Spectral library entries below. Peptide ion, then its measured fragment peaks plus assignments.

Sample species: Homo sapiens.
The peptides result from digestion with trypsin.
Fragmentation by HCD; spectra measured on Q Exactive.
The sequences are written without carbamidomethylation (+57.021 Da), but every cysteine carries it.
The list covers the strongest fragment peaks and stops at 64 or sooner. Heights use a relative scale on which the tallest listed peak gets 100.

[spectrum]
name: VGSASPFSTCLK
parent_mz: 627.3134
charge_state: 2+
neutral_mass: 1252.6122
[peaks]
120.081|5 (F immonium)
129.102|11 (a_2)
130.086|5 (y_1-NH3)
131.081|4 (int. SA-CO)
136.076|7
145.061|4 (int. GS)
147.113|6 (y_1)
157.097|19 (b_2)
159.076|7 (int. SA)
175.119|7
185.092|4 (int. SP)
187.144|3
198.087|10
199.108|5
217.134|4 (int. PF-CO)
226.119|15 (b_3-H2O)
228.098|3 (int. SAS-H2O)
244.129|14 (b_3)
245.129|4 (int. PF)
246.108|4 (int. SAS)
260.197|3 (y_2)
269.161|7
272.172|14
278.113|3
285.119|12
287.171|3
292.129|3
297.156|9 (b_4-H2O)
303.130|6 (int. GSAS)
314.150|3 (int. SPF-H2O)
332.160|3 (int. SPF)
339.166|6
356.193|5
366.177|5
384.187|10 (b_5-H2O)
420.227|9 (y_3)
426.717|17 (y_7^2)
461.228|5 (y_8-H2O^2)
470.234|4 (y_8^2)
521.275|10 (y_4)
568.771|3 (y_11-H2O^2)
593.235|4 (int. PFSTC)
599.276|5
604.341|6
608.306|23 (y_5)
618.319|3
645.298|4
646.315|7 (b_7)
703.407|4
706.319|5 (int. PFSTCL)
717.388|4
745.383|5
755.374|17 (y_6)
832.451|3
834.416|4 (y_7-H2O)
852.427|100 (y_7)
921.446|3 (y_8-H2O)
933.499|4
939.458|41 (y_8)
1009.452|3
1010.496|11 (y_9)
1097.527|9 (y_10)
1136.538|3 (y_11-H2O)
1154.550|20 (y_11)
Assignment confidence: secure

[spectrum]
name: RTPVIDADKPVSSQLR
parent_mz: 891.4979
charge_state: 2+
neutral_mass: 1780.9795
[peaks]
101.614|2
122.287|2
129.102|6
145.076|3
157.108|5 (y_1-H2O)
175.119|16 (y_1)
213.134|2
214.118|2
222.806|2
222.864|2
222.880|3
222.939|3
222.992|4
239.150|2
258.157|3 (b_2)
309.155|3
317.193|2
485.235|2
556.272|3
567.360|2 (b_5)
627.345|2
665.362|2 (b_6-NH3)
669.354|2
682.387|34 (b_6)
759.361|12
762.919|2 (y_14^2)
782.439|2
786.444|6 (y_7)
804.440|2 (b_15^2)
813.449|4 (y_15^2)
834.936|3
835.474|2
843.443|53
843.944|100
847.442|2
848.938|3
849.437|3
851.424|4 (b_8-NH3)
860.969|3
861.473|4
868.451|45 (b_8)
869.472|20
873.469|2
873.975|4
874.460|7
882.490|33 (p-H2O^2)
882.985|60 (p-NH3^2)
884.312|3
898.749|3
899.268|2
914.540|58 (y_8)
985.532|5
996.548|4 (b_9)
1029.568|2 (y_9)
1059.541|2
1100.604|35 (y_10)
1147.658|6
1215.631|3 (y_11)
1431.706|2
1511.763|2
1524.835|8 (y_14)
1579.880|2 (a_15)
1607.874|4 (b_15)
1625.884|6 (y_15)
Assignment confidence: secure